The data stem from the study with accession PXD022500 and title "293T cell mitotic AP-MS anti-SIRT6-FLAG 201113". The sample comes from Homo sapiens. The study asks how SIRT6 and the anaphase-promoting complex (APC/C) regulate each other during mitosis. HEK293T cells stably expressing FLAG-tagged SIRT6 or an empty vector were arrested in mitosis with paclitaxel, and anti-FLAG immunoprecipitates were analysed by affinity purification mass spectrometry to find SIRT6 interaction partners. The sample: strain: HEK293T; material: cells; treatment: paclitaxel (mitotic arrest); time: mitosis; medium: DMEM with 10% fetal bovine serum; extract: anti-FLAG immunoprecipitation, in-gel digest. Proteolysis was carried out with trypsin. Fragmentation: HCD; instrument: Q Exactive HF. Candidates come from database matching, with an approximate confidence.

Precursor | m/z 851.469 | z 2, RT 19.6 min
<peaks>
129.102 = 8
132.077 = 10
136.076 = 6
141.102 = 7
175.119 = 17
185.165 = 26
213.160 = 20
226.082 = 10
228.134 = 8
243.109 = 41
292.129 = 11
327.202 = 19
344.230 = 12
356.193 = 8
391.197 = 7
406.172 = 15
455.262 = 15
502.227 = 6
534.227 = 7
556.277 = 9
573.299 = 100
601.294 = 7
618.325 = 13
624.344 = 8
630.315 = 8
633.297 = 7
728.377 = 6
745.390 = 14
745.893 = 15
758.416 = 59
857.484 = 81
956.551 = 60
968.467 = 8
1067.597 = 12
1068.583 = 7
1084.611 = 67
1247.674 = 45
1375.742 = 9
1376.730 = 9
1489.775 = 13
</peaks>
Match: VINQYQVVK[Carbamidomethyl]PTAER - 75%
Neutral mass: 1700.923 Da
Peak annotations:
<peaks>
129.102 = 8 (unknown)
132.077 = 10 (unknown)
136.076 = 6 (Imm-Y)
141.102 = 7 (unknown)
175.119 = 17 (y(1))
185.165 = 26 (a(2))
213.160 = 20 (b(2))
226.082 = 10 (unknown)
228.134 = 8 (int(IN))
243.109 = 41 (int(NQ))
292.129 = 11 (int(QY))
327.202 = 19 (b(3))
344.230 = 12 (unknown)
356.193 = 8 (int(INQ))
391.197 = 7 (int(YQV))
406.172 = 15 (int(NQY))
455.262 = 15 (b(4))
502.227 = 6 (unknown)
534.227 = 7 (int(NQYQ))
556.277 = 9 (y(5)-17)
573.299 = 100 (y(5))
601.294 = 7 (b(5)-17)
618.325 = 13 (b(5))
624.344 = 8 (y(10)(2+))
630.315 = 8 (unknown)
633.297 = 7 (unknown)
728.377 = 6 (b(6)-18)
745.390 = 14 (y(12)(2+))
745.893 = 15 (y(12)(2+) iso1)
758.416 = 59 (y(6))
857.484 = 81 (y(7))
956.551 = 60 (y(8))
968.467 = 8 (unknown)
1067.597 = 12 (unknown)
1068.583 = 7 (unknown)
1084.611 = 67 (y(9))
1247.674 = 45 (y(10))
1375.742 = 9 (y(11))
1376.730 = 9 (unknown)
1489.775 = 13 (y(12))
</peaks>